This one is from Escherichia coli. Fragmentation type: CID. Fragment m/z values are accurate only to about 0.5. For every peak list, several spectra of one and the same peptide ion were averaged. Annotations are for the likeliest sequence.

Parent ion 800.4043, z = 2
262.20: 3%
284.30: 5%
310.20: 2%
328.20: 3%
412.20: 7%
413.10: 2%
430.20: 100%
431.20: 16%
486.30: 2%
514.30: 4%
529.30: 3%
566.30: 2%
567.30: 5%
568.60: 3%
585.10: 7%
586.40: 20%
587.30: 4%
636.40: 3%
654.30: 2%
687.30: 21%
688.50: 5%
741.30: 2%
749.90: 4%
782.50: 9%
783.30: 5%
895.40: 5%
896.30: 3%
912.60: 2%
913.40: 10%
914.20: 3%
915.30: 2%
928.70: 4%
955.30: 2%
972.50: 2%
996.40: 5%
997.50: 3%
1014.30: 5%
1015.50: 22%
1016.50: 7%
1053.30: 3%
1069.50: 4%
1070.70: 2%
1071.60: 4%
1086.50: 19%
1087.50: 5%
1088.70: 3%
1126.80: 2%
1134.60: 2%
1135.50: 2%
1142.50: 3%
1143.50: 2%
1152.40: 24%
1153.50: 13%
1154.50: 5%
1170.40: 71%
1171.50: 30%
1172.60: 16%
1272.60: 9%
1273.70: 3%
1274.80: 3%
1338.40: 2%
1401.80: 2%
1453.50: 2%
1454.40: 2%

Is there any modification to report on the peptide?
No, none.

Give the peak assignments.
262.20  y2
430.20  y4
529.30  y5
586.40  y6
687.30  y7
1015.50  y10
1086.50  y11
1272.60  y12
749.90  y14^2
328.20  b3
514.30  b4
585.10  b5
913.40  b8
1014.30  b9
1071.60  b10
1170.40  b11
412.20  y4-H2O
1069.50  y11-NH3
310.20  b3-H2O
567.30  b5-H2O
654.30  b6-H2O
895.40  b8-H2O
996.40  b9-H2O
1152.40  b11-H2O
486.30  a4
1142.50  a11
431.20  y4 13C
587.30  y6 13C
1016.50  y10 13C
1070.70  y11-NH3 13C
1087.50  y11 13C
1171.50  b11 13C
1273.70  y12 13C

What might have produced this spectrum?
  TPEWASQITGVPADK	secure, 99%

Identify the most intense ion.
Peak m/z 430.20 -> y4: the last 4 residues (PADK), charge 1+.

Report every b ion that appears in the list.
b3, b4, b5, b8, b9, b10 and b11.

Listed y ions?
y2, y4, y5, y6, y7, y10, y11, y12 and y14.

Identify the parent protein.
Dimethyl sulfoxide reductase DmsA (dmsA, P18775), residues 352 to 366.